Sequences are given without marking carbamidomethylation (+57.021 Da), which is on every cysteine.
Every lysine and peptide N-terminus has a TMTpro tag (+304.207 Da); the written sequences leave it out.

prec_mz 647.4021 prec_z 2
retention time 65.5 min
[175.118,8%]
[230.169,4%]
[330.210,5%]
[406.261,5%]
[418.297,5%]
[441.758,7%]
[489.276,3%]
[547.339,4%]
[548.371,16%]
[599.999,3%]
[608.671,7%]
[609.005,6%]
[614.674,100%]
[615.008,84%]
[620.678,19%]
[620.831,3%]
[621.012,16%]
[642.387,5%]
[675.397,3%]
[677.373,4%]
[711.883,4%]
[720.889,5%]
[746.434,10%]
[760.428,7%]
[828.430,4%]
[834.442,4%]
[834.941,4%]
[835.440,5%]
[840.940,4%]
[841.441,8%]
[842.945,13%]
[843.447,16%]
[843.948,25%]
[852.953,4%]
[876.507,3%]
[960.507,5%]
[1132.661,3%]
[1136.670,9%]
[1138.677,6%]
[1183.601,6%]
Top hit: LEAGAPK
Match confidence: unlikely
Could also be: none
Labelled peaks:
  548.371 y2 +PK
  876.507 y6
  418.297 b1 +L
  547.339 b2 +E
  675.397 b4 +AG
  746.434 b5 +A

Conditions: Experimental condition: fraction: 6. Enzyme used for proteolysis: trypsin. Fragmentation was carried out by HCD.